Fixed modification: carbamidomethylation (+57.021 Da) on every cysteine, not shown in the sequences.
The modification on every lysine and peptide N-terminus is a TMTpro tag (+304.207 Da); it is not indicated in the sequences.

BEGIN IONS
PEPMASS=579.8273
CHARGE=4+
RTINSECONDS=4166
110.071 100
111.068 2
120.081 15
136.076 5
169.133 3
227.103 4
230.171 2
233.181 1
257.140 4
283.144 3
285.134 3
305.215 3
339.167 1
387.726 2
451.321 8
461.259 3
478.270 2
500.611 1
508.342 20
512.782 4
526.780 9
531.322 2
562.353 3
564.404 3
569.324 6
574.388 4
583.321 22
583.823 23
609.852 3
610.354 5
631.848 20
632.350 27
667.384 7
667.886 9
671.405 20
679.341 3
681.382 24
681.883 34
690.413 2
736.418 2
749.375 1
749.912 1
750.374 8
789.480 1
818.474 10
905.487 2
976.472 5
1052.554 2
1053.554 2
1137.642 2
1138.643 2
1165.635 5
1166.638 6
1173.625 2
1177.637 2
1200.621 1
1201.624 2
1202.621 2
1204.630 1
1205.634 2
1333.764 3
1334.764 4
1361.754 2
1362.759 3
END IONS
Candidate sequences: {"SRPEFMLPVHFYGK": "99%"}
Modified residues: only the fixed ones | Intensity explained: 81% | Cleavages seen: 10 of 13 | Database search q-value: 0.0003 | Protein match: Glycogen phosphorylase, liver form (PYGL, P06737) | Location: 193-206 | Taxon: Homo sapiens | Neutral mass: 2315.280 Da
Fragment ions:
immonium H: 110.071
immonium F: 120.081
immonium Y: 136.076
internal PE: 227.103
internal HF-CO: 257.140
internal HF: 285.134
tag ion: 305.215
b4 2+: 387.726
y1: 451.321
b5 2+: 461.259
y5 2+: 478.270
y2: 508.342
b6 2+: 526.780
b2-NH3: 531.322
b7 2+: 583.321
b7 2+ isotope: 583.823
b8 2+: 631.848
b8 2+ isotope: 632.350
y3: 671.405
b9 2+: 681.382
b9 2+ isotope: 681.883
b10 2+: 749.912
y4: 818.474
b6: 1052.554
b6 isotope: 1053.554
a7: 1137.642
a7 isotope: 1138.643
b7: 1165.635
b7 isotope: 1166.638
a9: 1333.764
a9 isotope: 1334.764
b9: 1361.754
b9 isotope: 1362.759

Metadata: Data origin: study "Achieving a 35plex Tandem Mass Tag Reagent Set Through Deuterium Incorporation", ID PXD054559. Species of origin: Homo sapiens. Sample conditions: material: cells. The peptides result from digestion with trypsin. Which fragmentation method? HCD.